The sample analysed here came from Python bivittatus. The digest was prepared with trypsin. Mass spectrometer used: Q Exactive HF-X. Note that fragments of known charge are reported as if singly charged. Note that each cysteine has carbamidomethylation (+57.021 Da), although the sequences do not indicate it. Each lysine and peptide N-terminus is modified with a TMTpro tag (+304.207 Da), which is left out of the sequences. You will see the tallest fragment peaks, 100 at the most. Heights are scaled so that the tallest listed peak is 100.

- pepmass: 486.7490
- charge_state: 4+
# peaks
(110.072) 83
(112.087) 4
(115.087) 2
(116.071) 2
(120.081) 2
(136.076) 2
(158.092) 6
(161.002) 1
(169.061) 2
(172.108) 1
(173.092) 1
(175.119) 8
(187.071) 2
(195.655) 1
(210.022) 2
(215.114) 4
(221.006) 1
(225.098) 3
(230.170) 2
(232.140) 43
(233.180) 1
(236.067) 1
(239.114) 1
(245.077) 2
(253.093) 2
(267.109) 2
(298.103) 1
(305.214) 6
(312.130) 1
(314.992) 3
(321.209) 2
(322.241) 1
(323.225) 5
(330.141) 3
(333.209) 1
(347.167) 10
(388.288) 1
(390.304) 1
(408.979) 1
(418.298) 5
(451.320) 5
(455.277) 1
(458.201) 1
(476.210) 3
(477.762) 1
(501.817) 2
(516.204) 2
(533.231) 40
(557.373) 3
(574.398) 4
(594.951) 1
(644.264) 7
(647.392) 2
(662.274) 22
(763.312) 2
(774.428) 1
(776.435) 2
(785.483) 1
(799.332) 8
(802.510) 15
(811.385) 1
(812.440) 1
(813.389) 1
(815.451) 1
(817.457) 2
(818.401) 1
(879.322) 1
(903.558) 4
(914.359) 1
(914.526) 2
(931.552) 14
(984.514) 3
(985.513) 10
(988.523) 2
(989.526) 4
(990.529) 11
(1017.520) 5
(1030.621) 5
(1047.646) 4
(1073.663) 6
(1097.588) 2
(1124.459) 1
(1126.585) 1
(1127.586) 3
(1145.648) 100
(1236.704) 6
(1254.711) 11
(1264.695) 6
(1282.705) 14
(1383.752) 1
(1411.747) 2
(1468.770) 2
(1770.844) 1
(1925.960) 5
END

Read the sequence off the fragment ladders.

The precursor appears at m/z 486.7490 with charge 4+; its neutral mass is 1942.967 Da.

Reading the y ions from the C-terminus, with water plus a proton (19.018) as the start:
y1 175.119: +156.101 = R
y2 232.140: +57.021 = G
y3 347.167: +115.027 = D
y4 476.210: +129.043 = E
y5 533.231: +57.021 = G
y6 662.274: +129.043 = E
y7 799.332: +137.058 = H
y8 914.359: +115.027 = D
The whole peptide (MH+) lies 1029.62 above the last y ion, matching an unresolved gap

Reading the b ions from the N-terminus, with a proton (1.007) as the start:
b1 418.298: +417.291 = L/I with the terminal +304.21
b2 574.398: +156.100 = R
b4 802.510: +228.112 = a gap, perhaps D + L/I, or E + V, or M + P
b5 931.552: +129.042 = E
b6 1030.621: +99.069 = V
b7 1145.648: +115.027 = D
b8 1282.705: +137.057 = H
b9 1411.747: +129.042 = E
b10 1468.770: +57.023 = G

That gives LR[228.112 Da]EVDHEGEDGR; these steps do not settle the rest. Leu and Ile weigh the same, so both are written L.

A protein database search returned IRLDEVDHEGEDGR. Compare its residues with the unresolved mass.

Gap 228.112 -> LD (228.111)
Calculated mass 1942.967 Da; observed 1942.967 Da.

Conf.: 99%
Marked peaks: 1145.648 = b7, 110.072 = imm(H), 232.140 = y2, 533.231 = y5, 662.274 = y6, 802.510 = b4, 931.552 = b5, 1282.705 = b8, 1254.711 = a8, 347.167 = y3, 799.332 = y7, 175.119 = y1, 644.264 = y6-H2O, 158.092 = y1-NH3, 1264.695 = b8-H2O, 305.214 = whole tag, 1030.621 = b6, 418.298 = b1, 215.114 = y2-NH3, 574.398 = b2, 112.087 = imm(R-NH3), 903.558 = a5, 476.210 = y4, 330.141 = y3-NH3, 225.098 = DH-CO internal, 557.373 = b2-NH3, 1468.770 = b10, 914.526 = b5-NH3, 253.093 = DH internal, 187.071 = EG internal, 516.204 = y5-NH3, 245.077 = DE internal, 267.109 = HE internal, 1411.747 = b9, 169.061 = EG-H2O internal, 1124.459 = y10-H2O, 914.359 = y8, 390.304 = a1, 458.201 = y4-H2O, 1383.752 = a9, 239.114 = HE-CO internal, 785.483 = b4-NH3